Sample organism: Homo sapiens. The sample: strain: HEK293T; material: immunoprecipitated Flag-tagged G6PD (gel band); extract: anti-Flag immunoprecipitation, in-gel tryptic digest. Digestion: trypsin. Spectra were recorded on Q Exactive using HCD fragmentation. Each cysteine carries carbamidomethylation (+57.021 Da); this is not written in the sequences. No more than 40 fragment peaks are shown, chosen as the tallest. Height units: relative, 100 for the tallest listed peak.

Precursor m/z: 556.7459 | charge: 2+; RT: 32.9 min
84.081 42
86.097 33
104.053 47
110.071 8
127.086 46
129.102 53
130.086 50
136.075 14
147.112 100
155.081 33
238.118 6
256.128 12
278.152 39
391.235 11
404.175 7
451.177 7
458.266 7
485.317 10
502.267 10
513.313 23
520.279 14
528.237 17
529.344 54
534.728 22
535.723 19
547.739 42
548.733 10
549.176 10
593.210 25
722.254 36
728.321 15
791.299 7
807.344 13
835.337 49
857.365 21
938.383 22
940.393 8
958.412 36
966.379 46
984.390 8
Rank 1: GPTEADELMK plus a sodium ion in place of a proton (+21.982 Da), site not determined
Reliability: probable, 90%
Protein's organism: Homo sapiens
Peak identities:
84.08 → imm K-17
86.10 → imm L/I
104.05 → imm M
127.09 → a2
129.10 → y1-18
130.09 → y1-17
147.11 → y1
155.08 → b2
238.12 → b3-18
256.13 → b3
278.15 → y2
391.24 → y3
502.27 → y4-18
520.28 → y4
528.24 → y9^2+
547.74 → prec-18^2+
593.21 → b6
722.25 → b7
807.34 → a8
835.34 → b8
857.37 → y7
938.38 → a9
940.39 → y8-18
958.41 → y8
966.38 → b9